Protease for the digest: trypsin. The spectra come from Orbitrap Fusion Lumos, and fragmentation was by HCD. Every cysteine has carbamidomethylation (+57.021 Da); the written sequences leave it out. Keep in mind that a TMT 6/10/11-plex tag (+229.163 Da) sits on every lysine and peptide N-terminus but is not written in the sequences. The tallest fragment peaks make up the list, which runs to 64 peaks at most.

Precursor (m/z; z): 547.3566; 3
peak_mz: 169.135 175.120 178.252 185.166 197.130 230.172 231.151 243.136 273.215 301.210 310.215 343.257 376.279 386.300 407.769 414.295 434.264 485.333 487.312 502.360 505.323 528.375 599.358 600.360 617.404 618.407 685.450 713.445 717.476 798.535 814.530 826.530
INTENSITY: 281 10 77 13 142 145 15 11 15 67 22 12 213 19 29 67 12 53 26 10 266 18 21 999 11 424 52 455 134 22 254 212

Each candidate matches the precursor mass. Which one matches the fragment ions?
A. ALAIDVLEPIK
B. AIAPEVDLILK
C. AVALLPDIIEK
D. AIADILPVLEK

Candidate D.

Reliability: 99%
Interpreted peaks:
y1: 376.28
y2: 505.32
y3: 618.41
y4: 717.48
y5: 814.53
y5++: 407.77
b1: 301.21
b2: 414.30
b3: 485.33
b4: 600.36
b5: 713.45
b6: 826.53
y2-H2O: 487.31
a1: 273.22
a2: 386.30
a5: 685.45
a6: 798.54
internal PV-CO: 169.14
internal PV: 197.13
internal LE: 243.14
internal LPV: 310.22
intact tag: 230.17